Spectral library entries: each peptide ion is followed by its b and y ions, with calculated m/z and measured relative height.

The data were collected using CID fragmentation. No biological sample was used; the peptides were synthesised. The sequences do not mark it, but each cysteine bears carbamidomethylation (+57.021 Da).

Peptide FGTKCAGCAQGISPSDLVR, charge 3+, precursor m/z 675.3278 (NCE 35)
205.10 1 b2
217.62 1 b4 2+
274.19 1 y2
295.17 1 y5 2+
306.14 1 b3
333.16 1 b6 2+
343.70 4 y6 2+
387.21 6 y7 2+
387.27 6 y3
441.68 2 b8 2+
443.75 1 y8 2+
472.26 1 y9 2+
477.20 4 b9 2+
502.30 2 y4
536.29 5 y10 2+
541.23 26 b10 2+
569.74 19 b11 2+
571.81 8 y11 2+
589.33 4 y5
594.27 7 b5
626.28 49 b12 2+
651.83 4 y12 2+
686.38 49 y6
715.86 3 y14 2+
722.33 3 b7
761.84 1 b15 2+
773.42 100 y7
795.87 2 y15 2+
819.36 4 b16 2+
859.92 2 y16 2+
875.90 2 b17 2+
882.36 10 b8
886.50 16 y8
925.43 6 b18 2+
938.95 3 y18 2+
943.52 40 y9
953.40 7 b9
1071.58 5 y10
1081.46 3 b10
1138.48 2 b11
1142.62 1 y11
1251.56 2 b12
1338.59 1 b13
1359.67 1 y13

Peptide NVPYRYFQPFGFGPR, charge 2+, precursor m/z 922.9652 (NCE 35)
272.17 1 y2
311.17 2 b3
329.19 6 y3
389.21 1 y7 2+
453.24 1 y8 2+
474.23 1 b4
476.26 5 y4
533.28 13 y5
583.29 1 b9 2+
608.30 1 y10 2+
630.34 15 b5
656.83 2 b10 2+
680.35 5 y6
685.34 1 b11 2+
686.35 8 y11 2+
767.88 4 y12 2+
777.40 100 y7
787.38 1 b13 2+
793.40 9 b6
816.41 82 y13 2+
835.91 2 b14 2+
865.94 15 y14 2+
905.46 60 y8
940.47 11 b7
1052.53 51 y9
1068.53 63 b8
1165.58 3 b9
1215.59 75 y10
1312.65 18 b10
1369.67 11 b11
1371.70 2 y11
1516.74 17 b12
1534.76 2 y12
1573.76 14 b13
1631.81 2 y13
1670.81 6 b14

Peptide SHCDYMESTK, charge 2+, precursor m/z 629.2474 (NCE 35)
225.10 29 b2
248.16 1 y2
298.14 1 y5 2+
332.11 1 b5 2+
335.19 7 y3
379.67 1 y6 2+
385.13 7 b3
437.19 1 y7 2+
462.15 1 b7 2+
464.24 4 y4
500.16 11 b4
505.67 1 b8 2+
517.20 1 y8 2+
556.19 1 b9 2+
585.73 25 y9 2+
595.28 5 y5
663.22 4 b5
758.34 12 y6
794.26 4 b6
873.37 23 y7
923.30 11 b7
1010.33 3 b8
1033.40 100 y8
1111.38 3 b9
1170.46 1 y9

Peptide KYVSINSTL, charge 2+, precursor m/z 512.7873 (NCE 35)
233.15 17 y2
292.17 6 b2
296.18 1 b5 2+
320.18 11 y3
353.20 2 b6 2+
391.23 66 b3
396.72 3 b7 2+
434.22 58 y4
447.24 20 b8 2+
478.27 11 b4
547.31 7 y5
591.35 100 b5
634.34 52 y6
705.39 29 b6
733.41 8 y7
792.43 24 b7
893.47 65 b8
896.47 1 y8

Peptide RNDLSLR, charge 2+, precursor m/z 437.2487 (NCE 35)
175.12 28 y1
250.13 1 b4 2+
271.15 10 b2
288.20 4 y2
293.65 1 b5 2+
302.18 1 y5 2+
350.19 1 b6 2+
359.20 1 y6 2+
375.24 6 y3
386.18 88 b3
488.32 100 y4
499.26 11 b4
586.29 21 b5
603.35 11 y5
699.38 37 b6
717.39 19 y6

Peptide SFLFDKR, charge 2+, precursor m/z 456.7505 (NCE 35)
175.12 9 y1
235.11 42 b2
283.16 2 y4 2+
303.21 100 y2
339.70 54 y5 2+
348.19 21 b3
369.69 1 b6 2+
413.23 15 y6 2+
418.24 15 y3
495.26 3 b4
565.31 60 y4
610.29 29 b5
678.39 68 y5
738.38 1 b6
825.46 1 y6

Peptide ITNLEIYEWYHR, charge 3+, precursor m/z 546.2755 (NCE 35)
175.12 1 y1
215.14 7 b2
312.18 2 y2
329.18 1 b3
331.16 1 y4 2+
442.27 2 b4
475.24 2 y3
571.31 1 b5
598.28 9 y8 2+
654.82 4 y9 2+
661.32 4 y4
684.39 1 b6
711.84 100 y10 2+
762.37 52 y11 2+
790.36 1 y5
847.46 1 b7
953.43 1 y6
976.50 1 b8
1195.55 1 y8
1325.64 1 b10

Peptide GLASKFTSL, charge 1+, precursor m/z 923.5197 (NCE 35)
320.18 1 y3
329.18 14 b4
457.28 24 b5
467.25 1 y4
595.34 19 y5
604.35 100 b6
682.38 35 y6
705.39 100 b7
753.41 23 y7
792.43 91 b8
866.50 1 y8

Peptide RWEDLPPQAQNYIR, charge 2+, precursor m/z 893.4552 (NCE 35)
288.20 1 y2
343.19 2 b2
451.27 1 y3
472.23 7 b3
511.76 1 b8 2+
543.79 1 y9 2+
547.27 1 b9 2+
565.31 1 y4
587.26 82 b4
600.33 1 y10 2+
611.30 3 b10 2+
668.33 1 b11 2+
693.37 2 y5
700.34 18 b5
722.36 1 y12 2+
749.86 2 b12 2+
764.40 2 y6
797.39 2 b6
806.40 1 b13 2+
815.40 1 y13 2+
989.52 3 y8
1022.51 3 b8
1086.57 29 y9
1093.54 1 b9
1199.65 100 y10
1221.60 2 b10
1314.68 7 y11
1335.64 2 b11
1443.72 1 y12
1498.71 1 b12
1611.79 5 b13
1629.80 5 y13

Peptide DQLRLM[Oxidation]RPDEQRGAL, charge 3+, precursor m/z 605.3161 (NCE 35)
203.14 1 y2
244.09 10 b2
257.14 1 b4 2+
260.16 1 y3
337.19 1 y6 2+
357.18 2 b3
387.20 1 b6 2+
394.70 1 y7 2+
416.26 3 y4
443.22 10 y8 2+
465.25 35 b7 2+
513.28 14 b4
513.78 25 b8 2+
521.28 13 y9 2+
544.32 44 y5
571.29 85 b9 2+
594.79 12 y10 2+
626.36 7 b5
635.81 45 b10 2+
651.34 16 y11 2+
673.36 100 y6
699.84 11 b11 2+
729.39 3 y12 2+
773.40 4 b6
777.89 37 b12 2+
785.93 1 y13 2+
788.39 7 y7
806.40 1 b13 2+
841.92 2 b14 2+
885.44 50 y8
929.50 1 b7
1026.55 1 b8
1041.54 1 y9
1270.62 1 b10

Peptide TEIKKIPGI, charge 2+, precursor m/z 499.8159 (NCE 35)
189.12 4 y2
231.10 35 b2
264.18 1 y5 2+
286.18 61 y3
328.23 5 y6 2+
344.18 6 b3
357.23 1 b6 2+
384.77 100 y7 2+
399.26 8 y4
405.76 4 b7 2+
434.27 19 b8 2+
449.29 8 y8 2+
527.36 19 y5
600.37 9 b5
655.45 34 y6
713.46 52 b6
768.53 36 y7
810.51 1 b7
867.53 8 b8
897.58 1 y8

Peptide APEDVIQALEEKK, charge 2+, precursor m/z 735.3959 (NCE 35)
275.21 14 y2
298.14 6 b3
359.21 1 y6 2+
404.25 13 y3
413.17 29 b4
423.24 1 y7 2+
479.78 1 y8 2+
512.24 28 b5
529.32 3 y9 2+
533.29 27 y4
586.83 11 y10 2+
625.32 23 b6
646.38 22 y5
651.35 32 y11 2+
662.34 2 b12 2+
699.88 84 y12 2+
717.41 65 y6
753.38 12 b7
824.41 13 b8
845.47 57 y7
937.50 18 b9
958.56 100 y8
1057.63 31 y9
1066.54 21 b10
1172.65 30 y10
1195.58 28 b11
1301.69 20 y11
1323.68 16 b12
1398.75 1 y12